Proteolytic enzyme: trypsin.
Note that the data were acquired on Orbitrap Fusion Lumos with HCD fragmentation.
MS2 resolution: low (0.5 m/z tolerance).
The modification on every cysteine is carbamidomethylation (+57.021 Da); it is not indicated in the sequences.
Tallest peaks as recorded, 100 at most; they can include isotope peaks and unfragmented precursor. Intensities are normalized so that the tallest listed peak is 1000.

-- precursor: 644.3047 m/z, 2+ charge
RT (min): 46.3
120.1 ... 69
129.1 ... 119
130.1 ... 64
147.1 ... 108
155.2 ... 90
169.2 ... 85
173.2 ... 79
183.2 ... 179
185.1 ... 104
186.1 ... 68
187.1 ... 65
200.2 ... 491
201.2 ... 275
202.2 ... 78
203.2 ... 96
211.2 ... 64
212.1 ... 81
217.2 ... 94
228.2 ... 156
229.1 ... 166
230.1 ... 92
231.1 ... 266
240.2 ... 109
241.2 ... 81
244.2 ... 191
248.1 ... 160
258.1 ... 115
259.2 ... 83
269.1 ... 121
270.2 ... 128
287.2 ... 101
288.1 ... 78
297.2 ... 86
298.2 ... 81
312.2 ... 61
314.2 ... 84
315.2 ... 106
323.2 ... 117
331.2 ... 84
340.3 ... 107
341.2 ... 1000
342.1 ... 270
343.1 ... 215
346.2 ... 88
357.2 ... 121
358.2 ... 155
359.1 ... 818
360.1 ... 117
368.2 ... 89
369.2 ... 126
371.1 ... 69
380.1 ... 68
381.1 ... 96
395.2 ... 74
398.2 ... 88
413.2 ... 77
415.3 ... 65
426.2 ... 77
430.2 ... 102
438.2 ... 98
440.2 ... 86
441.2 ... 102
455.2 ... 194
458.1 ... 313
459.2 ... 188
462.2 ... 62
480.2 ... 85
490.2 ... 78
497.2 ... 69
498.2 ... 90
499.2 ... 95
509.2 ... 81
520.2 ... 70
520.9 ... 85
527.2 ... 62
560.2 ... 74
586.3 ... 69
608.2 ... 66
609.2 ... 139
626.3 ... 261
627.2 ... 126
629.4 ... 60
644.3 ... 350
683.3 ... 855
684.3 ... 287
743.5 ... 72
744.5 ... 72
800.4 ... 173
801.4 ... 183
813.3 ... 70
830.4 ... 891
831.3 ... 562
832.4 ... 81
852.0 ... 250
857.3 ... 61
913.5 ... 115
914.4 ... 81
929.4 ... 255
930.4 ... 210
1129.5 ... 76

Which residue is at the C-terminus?
Residue: lysine (K).

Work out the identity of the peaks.
y1 +K	147.1
y2 +P	244.2
y3 +P	341.2
y4 +N	455.2
y5 +M	586.3
y6 +P	683.3
y7 +F	830.4
y8 +V	929.4
b2 +DD	231.1
b3 +Q	359.1
b4 +V	458.1
y3-H2O	323.2
y4-NH3	438.2
y7-NH3	813.3
b4-H2O	440.2
b4-NH3	441.2
a4	430.2
immonium F	120.1
b3 isotope	360.1
y6 isotope	684.3
y7 isotope	831.3

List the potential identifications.
DDQVFPMNPPK
Assignment confidence: confident

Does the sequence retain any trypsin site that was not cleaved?
None were missed.

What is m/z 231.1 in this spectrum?
Ion b2 is the peak at m/z 231.1: the first 2 residues (DD), charge 1+.